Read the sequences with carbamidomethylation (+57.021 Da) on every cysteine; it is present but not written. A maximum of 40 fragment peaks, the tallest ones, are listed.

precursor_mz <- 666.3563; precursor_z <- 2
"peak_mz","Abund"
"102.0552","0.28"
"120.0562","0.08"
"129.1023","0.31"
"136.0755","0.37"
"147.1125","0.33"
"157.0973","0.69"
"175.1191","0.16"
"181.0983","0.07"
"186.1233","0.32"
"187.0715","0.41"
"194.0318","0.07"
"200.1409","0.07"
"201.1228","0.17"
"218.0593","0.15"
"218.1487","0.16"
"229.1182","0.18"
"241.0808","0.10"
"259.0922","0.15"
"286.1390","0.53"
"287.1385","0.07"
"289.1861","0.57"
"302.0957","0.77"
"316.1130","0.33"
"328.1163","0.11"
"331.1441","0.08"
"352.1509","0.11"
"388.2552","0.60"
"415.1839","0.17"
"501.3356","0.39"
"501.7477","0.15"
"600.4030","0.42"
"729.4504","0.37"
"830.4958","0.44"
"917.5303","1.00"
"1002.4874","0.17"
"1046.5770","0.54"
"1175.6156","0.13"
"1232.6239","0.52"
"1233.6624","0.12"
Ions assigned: 147.1125 = y1 +K | 218.1487 = y2 +A | 289.1861 = y3 +A | 388.2552 = y4 +V | 501.3356 = y5 +I | 600.4030 = y6 +V | 729.4504 = y7 +E | 830.4958 = y8 +T | 917.5303 = y9 +S | 1046.5770 = y10 +E | 1175.6156 = y11 +E | 1232.6239 = y12 +G | 157.0973 = b2 +VG | 286.1390 = b3 +E | 415.1839 = b4 +E | 200.1409 = y2-H2O | 201.1228 = y2-NH3 | 129.1023 = a2 | 187.0715 = GE internal | 229.1182 = EV internal | 241.0808 = EE-H2O internal | 259.0922 = EE internal | 316.1130 = GEE internal | 102.0552 = immonium E
Hits:
* VGEESTEVIVAAK, 0.99
Elemental formula: C57H98N14O22; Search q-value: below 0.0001; Source protein: Phosphoribosyl-ATP pyrophosphatase (hisE, A0A3S6QR71); Location: 39-51; Order not shown by the fragments: none

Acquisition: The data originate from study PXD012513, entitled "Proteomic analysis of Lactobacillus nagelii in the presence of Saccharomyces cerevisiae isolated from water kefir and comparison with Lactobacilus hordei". The sample: organism: Liquorilactobacillus hordei; strain: TMW 1.1822; material: whole culture cells; treatment: none (single culture); time: 10 hour; medium: water kefir medium. The enzyme used for digestion was trypsin. The measurements used Q Exactive HF as the mass spectrometer and HCD for fragmentation.